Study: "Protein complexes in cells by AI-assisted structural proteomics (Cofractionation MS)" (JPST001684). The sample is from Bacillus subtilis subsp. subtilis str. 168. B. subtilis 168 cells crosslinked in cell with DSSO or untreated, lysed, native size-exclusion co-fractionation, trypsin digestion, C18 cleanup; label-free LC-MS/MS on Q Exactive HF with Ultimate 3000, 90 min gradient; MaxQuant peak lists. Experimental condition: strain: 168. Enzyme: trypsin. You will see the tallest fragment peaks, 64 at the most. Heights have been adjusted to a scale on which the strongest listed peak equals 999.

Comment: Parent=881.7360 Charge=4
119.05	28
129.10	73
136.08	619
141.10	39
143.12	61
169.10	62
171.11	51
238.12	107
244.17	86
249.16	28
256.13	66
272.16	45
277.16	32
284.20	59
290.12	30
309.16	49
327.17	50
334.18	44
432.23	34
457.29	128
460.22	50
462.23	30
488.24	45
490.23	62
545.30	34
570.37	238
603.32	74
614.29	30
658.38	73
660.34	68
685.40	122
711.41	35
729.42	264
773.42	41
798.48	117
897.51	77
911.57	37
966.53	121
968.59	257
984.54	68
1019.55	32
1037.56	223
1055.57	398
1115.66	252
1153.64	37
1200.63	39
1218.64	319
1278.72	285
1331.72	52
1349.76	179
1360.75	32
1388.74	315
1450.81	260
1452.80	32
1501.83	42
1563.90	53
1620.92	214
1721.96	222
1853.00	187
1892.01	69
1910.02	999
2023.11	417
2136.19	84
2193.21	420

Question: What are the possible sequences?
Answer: KIDTSLAPASAYLGILGMTGLTAYFGLLDIGRPK
Confidence in the match: 0.99

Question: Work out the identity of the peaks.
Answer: y1-H2O = 129.10 | immonium Y = 136.08 | internal AP-CO = 141.10 | internal LG-CO = 143.12 | internal AP = 169.10 | internal LG = 171.11 | internal PAS-H2O = 238.12 | y2 = 244.17 | internal YL-CO = 249.16 | internal PAS = 256.13 | internal SLA = 272.16 | internal YL = 277.16 | internal LGI = 284.20 | internal GMT = 290.12 | internal APAS = 327.17 | internal YLG = 334.18 | y4 = 457.29 | internal PASAY = 490.23 | y5 = 570.37 | internal PASAYL = 603.32 | b6 = 658.38 | y6 = 685.40 | b7-H2O = 711.41 | b7 = 729.42 | y7 = 798.48 | b9 = 897.51 | y8 = 911.57 | b10-H2O = 966.53 | y9 = 968.59 | b10 = 984.54 | b21²⁺ = 1037.56 | b11 = 1055.57 | y10 = 1115.66 | y22²⁺ = 1153.64 | b12-H2O = 1200.63 | b12 = 1218.64 | y11 = 1278.72 | b13 = 1331.72 | y12 = 1349.76 | a14 = 1360.75 | b14 = 1388.74 | y13 = 1450.81 | b15 = 1501.83 | y14 = 1563.90 | y15 = 1620.92 | y16 = 1721.96 | y17 = 1853.00 | y18-H2O = 1892.01 | y18 = 1910.02 | y19 = 2023.11 | y20 = 2136.19 | y21 = 2193.21

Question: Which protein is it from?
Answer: Putative NADP-dependent oxidoreductase YfmJ (yfmJ, O34812), residues 111 to 144.

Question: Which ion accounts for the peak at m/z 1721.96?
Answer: m/z 1721.96 is identified as y16, representing the last 16 residues (TGLTAYFGLLDIGRPK), charge 1+.

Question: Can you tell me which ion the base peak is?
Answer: The annotation at m/z 1910.02 is y18, which stands for the last 18 residues (GMTGLTAYFGLLDIGRPK), charge 1+.

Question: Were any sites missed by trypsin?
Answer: 1, located after K1.